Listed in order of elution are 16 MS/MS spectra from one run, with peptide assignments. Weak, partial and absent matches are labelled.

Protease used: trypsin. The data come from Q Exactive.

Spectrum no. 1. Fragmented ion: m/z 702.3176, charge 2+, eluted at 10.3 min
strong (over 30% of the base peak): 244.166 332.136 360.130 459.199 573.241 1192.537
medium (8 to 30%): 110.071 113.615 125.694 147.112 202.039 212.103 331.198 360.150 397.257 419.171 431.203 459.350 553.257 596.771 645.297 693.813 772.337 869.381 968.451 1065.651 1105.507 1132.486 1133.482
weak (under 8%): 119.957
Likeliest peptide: NPSHVNELC[Carbamidomethyl]SPK + a sodium ion in place of a proton (+21.982 Da) (site open) (confidence 0.90)
Peak annotations:
y1 147.112
y2 244.166
y3 331.198
y7 869.381
y8 968.451
y9 1105.507
y9++ 553.257
y10 1192.537
y10++ 596.771
y11++ 645.297
b2 212.103
b4-NH3 419.171
precursor-NH3++ 693.813
imm(H) 110.071

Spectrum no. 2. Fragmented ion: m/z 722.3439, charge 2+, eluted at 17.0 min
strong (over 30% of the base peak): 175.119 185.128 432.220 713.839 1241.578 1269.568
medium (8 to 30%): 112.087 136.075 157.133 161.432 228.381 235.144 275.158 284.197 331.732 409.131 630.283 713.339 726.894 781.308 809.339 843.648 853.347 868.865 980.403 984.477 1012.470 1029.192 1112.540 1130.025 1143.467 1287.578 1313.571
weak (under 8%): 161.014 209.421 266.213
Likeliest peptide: not identified

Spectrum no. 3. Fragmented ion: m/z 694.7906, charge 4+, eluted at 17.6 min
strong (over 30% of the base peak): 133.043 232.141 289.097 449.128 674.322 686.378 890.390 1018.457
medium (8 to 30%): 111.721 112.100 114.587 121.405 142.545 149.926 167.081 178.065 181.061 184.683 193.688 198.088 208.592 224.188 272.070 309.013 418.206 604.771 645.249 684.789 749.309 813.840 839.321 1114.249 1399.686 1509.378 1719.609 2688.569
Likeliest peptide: C[Carbamidomethyl]QC[Carbamidomethyl]PVGHQGLAC[Carbamidomethyl]EQ[Deamidated]MQSEGAQADGR at M+1 (confidence 0.60) or C[Carbamidomethyl]QC[Carbamidomethyl]PVGHQGLAC[Carbamidomethyl]EQMQSEGAQADGR at M+2 (confidence 0.30)
The extra dalton could be deamidation or an isotope peak.
Peak annotations (best match):
y2 232.141
y4 418.206
y7 674.322
y9 890.390
y10 1018.457
b2 289.097
b3 449.128
b5 645.249
b7 839.321
b11++ 604.771
b12++ 684.789
b13++ 749.309
b2-NH3 272.070
a1 133.043

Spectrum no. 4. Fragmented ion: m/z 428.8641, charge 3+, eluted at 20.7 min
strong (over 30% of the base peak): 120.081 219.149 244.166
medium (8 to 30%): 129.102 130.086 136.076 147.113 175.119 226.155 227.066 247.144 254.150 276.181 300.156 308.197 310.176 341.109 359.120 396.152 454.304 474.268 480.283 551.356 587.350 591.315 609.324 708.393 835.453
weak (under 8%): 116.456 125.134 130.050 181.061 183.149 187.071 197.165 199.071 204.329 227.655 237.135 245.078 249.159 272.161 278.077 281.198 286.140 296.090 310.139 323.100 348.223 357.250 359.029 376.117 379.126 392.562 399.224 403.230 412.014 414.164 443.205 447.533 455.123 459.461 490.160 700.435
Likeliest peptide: EDNMEDPPLPK (confidence 0.99)
Modifications: none
Elemental formula: C54H85N13O21S
Peak annotations:
y1 147.113
y2 244.166
y3 357.250
y4 454.304
y4++ 227.655
y5 551.356
y5++ 276.181
b2 245.078
b3 359.120
b4 490.160
y1-H2O 129.102
y1-NH3 130.086
y2-H2O 226.155
b2-H2O 227.066
b3-H2O 341.109
int PPL 308.197
int DPP 310.139
int MED 376.117

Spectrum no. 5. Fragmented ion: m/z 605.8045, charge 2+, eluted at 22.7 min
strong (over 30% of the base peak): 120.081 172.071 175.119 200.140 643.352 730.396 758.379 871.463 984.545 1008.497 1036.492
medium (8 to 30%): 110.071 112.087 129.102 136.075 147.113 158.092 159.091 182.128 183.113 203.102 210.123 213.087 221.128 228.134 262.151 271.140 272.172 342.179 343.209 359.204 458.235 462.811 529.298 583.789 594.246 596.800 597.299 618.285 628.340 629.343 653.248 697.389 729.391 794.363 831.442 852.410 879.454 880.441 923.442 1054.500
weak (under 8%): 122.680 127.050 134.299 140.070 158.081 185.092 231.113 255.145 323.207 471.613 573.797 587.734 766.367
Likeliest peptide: GNVATEISIER with a sodium ion in place of a proton (+21.982 Da); the site is not settled (confidence 0.90)
Peak annotations:
y1 175.119
b2 172.071
b3 271.140
b4 342.179
b6 594.246
b8 794.363
b10 1036.492
y1-NH3 158.092
y7-NH3 852.410
y8-NH3 923.442
a8 766.367
a10 1008.497
precursor-H2O++ 596.800
imm(R-NH3) 112.087
precursor-H2O++ isotope 597.299

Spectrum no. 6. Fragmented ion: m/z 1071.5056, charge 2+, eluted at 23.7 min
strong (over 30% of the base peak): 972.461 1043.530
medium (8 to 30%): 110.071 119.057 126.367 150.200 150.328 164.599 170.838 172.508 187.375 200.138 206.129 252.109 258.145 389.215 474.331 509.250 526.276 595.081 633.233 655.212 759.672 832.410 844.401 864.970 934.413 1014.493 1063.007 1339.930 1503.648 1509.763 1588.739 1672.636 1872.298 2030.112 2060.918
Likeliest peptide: DVSC[Carbamidomethyl]GNPPQVENAIIHNQK with a sodium ion in place of a proton (+21.982 Da) (unlocalised) (confidence 0.40)
Peak annotations:
y3 389.215
y4 526.276
y13 1509.763
b6 633.233
b14 1503.648
b17++ 934.413
y2-NH3 258.145
y4-NH3 509.250
y15-NH3++ 832.410
precursor-NH3++ 1063.007
imm(H) 110.071

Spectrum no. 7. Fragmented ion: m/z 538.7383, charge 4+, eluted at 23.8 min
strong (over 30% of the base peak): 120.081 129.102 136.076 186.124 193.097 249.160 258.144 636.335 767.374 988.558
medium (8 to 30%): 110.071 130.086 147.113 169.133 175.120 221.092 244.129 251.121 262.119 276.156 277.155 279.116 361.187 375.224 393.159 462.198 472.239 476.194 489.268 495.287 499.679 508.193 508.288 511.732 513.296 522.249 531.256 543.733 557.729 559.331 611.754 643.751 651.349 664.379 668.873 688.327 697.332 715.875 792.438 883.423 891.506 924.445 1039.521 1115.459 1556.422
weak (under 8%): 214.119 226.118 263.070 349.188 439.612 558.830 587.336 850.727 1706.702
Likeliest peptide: DDKHEQDM[Oxidation]VN[Deamidated]GVMFNVEK (confidence 0.90)
Modifications: oxidation on M8 and deamidation on N10
Elemental formula: C89H138N24O34S2
Peak annotations:
y1 147.113
y2 276.156
y3 375.224
y4 489.268
y5 636.335
y6 767.374
b8++ 508.193
b9++ 557.729
b11++ 643.751
y1-H2O 129.102
y1-NH3 130.086
y2-H2O 258.144
y4-NH3 472.239
b8-NH3++ 499.679
int FNV 361.187
int MFN 393.159
imm(H) 110.071
imm(F) 120.081

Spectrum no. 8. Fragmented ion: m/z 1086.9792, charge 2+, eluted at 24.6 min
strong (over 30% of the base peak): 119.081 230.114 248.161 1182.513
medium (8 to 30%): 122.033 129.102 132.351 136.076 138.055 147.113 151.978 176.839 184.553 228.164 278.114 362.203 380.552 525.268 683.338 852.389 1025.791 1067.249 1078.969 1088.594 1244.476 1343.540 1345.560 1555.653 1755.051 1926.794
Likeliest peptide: TQLNQNEYSQDFSAYNTK + a sodium ion in place of a proton (+21.982 Da) (site open) (confidence 0.90)
Peak annotations:
y1 147.113
y2 248.161
y3 362.203
y4 525.268
y6 683.338
y10 1182.513
y11 1345.560
b2 230.114
b11 1343.540
y1-H2O 129.102
y16-NH3 1926.794
int YN 278.114
imm(Y) 136.076

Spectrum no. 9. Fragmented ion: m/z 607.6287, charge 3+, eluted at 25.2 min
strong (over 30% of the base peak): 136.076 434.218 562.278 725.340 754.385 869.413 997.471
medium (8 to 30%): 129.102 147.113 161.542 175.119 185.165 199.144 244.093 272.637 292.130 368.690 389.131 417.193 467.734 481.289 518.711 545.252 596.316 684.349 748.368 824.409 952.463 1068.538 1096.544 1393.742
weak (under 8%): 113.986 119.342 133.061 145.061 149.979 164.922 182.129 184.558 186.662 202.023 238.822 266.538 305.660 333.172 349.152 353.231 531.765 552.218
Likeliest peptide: [Delta:H(2)C(2)]-RGLQDSADQVYQGAMR (confidence 0.70)
Peak annotations:
y1 175.119
y4 434.218
y5 562.278
y6 725.340
y7 824.409
y8 952.463
b3 353.231
b4 481.289
b5 596.316
b7 754.385
b8 869.413
b9 997.471
b10 1096.544
y4-NH3 417.193
y5-NH3 545.252
b6-H2O++ 333.172
b7-H2O++ 368.690
a10 1068.538
int QD 244.093
int YQ 292.130
int YQG 349.152
int DSAD 389.131
imm(Y) 136.076

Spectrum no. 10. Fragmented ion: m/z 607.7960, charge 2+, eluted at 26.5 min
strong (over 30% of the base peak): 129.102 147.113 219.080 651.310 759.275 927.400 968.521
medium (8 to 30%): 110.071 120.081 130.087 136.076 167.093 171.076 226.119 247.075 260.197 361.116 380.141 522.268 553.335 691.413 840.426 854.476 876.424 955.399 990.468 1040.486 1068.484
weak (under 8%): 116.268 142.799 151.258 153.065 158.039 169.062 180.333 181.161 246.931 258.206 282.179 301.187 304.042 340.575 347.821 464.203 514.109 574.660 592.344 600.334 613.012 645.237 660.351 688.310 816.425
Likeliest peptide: none found

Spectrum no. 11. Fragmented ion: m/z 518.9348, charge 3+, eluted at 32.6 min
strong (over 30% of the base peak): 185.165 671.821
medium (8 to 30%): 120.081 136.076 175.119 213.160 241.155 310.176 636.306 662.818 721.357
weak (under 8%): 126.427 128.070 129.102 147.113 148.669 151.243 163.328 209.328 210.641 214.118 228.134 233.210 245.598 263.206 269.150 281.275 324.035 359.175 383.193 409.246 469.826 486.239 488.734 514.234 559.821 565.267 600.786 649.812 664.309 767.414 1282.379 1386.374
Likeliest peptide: LVAAASTWLQETSR with a sodium ion in place of a proton (+21.982 Da); the site is not settled (confidence 0.40)
Peak annotations:
y1 175.119
y9++ 565.267
y10++ 600.786
y11++ 636.306
y12++ 671.821
y13++ 721.357
b2 213.160
y12-H2O++ 662.818
a2 185.165
int AAA 214.118

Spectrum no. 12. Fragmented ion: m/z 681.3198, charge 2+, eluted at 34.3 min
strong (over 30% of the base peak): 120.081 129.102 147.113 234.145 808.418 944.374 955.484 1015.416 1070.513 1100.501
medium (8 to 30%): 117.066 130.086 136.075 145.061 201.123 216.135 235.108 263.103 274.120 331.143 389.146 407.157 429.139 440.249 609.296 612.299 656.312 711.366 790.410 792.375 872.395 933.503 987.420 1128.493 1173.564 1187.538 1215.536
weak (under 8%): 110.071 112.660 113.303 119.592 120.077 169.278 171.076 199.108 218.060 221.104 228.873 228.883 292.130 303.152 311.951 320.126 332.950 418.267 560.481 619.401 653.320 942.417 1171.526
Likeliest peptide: GSFDFPVGDAISK and a sodium ion in place of a proton (+21.982 Da), position not fixed by the fragments (confidence 0.90)
Peak annotations:
y1 147.113
y2 234.145
y4 418.267
y6 612.299
y7 711.366
y8 808.418
y9 955.484
y10 1070.513
y11++ 609.296
b2 145.061
b3 292.130
b4 407.157
b9 944.374
b10 1015.416
b11 1128.493
b12 1215.536
y1-H2O 129.102
y1-NH3 130.086
y2-H2O 216.135
y8-H2O 790.410
b3-H2O 274.120
b4-H2O 389.146
a2 117.066
a10 987.420
a11 1100.501
a12 1187.538
int IS 201.123
int SF 235.108
int FD 263.103
imm(F) 120.081

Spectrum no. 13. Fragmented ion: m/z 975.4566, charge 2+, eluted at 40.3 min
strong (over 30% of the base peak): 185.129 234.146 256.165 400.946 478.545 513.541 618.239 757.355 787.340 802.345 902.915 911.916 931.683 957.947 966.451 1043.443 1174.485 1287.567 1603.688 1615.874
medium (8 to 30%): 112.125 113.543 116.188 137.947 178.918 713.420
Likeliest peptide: LAAYLMLMGSPSQSDISK with a calcium ion in place of two protons (+37.947 Da); the site is not settled (confidence 0.40)
Peak annotations:
y2 234.146
y10 1043.443
y11 1174.485
y12 1287.567
b2 185.129
b3 256.165
b15 1603.688
precursor-H2O++ 966.451

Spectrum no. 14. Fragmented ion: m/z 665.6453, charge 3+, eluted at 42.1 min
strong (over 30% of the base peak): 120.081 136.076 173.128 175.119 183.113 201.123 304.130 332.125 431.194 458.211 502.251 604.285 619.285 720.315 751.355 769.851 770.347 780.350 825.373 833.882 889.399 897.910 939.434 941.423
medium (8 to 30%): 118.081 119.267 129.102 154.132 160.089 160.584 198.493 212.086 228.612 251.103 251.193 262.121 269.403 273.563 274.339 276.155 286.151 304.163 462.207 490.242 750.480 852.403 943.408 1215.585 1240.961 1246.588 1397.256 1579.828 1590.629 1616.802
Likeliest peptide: LSQQVSDYLSTFNWER with a sodium ion in place of a proton (+21.982 Da); the site is not settled (confidence 0.90)
Peak annotations:
y1 175.119
y2 304.163
y3 490.242
y4 604.285
y5 751.355
y6 852.403
y7 939.434
y9 1215.585
y11++ 720.315
y12++ 769.851
y13++ 833.882
y14++ 897.910
y15++ 941.423
b2 201.123
b7 780.350
b8 943.408
y2-H2O 286.151
y13-NH3++ 825.373
y14-NH3++ 889.399
b2-H2O 183.113
a2 173.128
int FN 262.121
imm(F) 120.081
imm(Y) 136.076
y12++ isotope 770.347

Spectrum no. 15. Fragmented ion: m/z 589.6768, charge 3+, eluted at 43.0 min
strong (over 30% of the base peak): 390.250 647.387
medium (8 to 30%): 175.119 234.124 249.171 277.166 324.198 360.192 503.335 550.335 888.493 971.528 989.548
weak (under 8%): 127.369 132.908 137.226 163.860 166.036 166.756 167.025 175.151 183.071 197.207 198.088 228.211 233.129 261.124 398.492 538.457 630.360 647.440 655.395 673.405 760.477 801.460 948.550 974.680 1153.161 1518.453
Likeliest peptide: [Delta:H(2)C(2)]-IHLISTQSTIPYVLR (confidence 0.90)
Modifications: an acetaldehyde adduct on the N-terminus
Peak annotations:
y1 175.119
y4 550.335
y5 647.387
y5++ 324.198
y6 760.477
y8 948.550
b2 277.166
b3 390.250
b4 503.335
y5-NH3 630.360
b6-H2O 673.405
b7-H2O 801.460
b8-H2O 888.493
b9-H2O 989.548
a2 249.171
int PY-CO 233.129
int PY 261.124
int PYV 360.192

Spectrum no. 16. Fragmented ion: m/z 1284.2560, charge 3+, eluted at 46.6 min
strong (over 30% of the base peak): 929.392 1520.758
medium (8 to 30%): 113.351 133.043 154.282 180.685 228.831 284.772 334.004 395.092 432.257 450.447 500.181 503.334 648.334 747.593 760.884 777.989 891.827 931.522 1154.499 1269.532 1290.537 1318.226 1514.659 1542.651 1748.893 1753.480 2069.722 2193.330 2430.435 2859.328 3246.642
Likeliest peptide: C[Pyro-carbamidomethyl]LGGEWSRPQDC[Carbamidomethyl]ISTNC[Carbamidomethyl]VNLPTFEDAVLTDREK (confidence 0.35)
Peak annotations:
y3 432.257
y5 648.334
y8 931.522
y13 1520.758
y13++ 760.884
b5 500.181
b8 929.392
b10 1154.499
b11 1269.532
b13 1542.651
a13 1514.659
imm(C(cam)) 133.043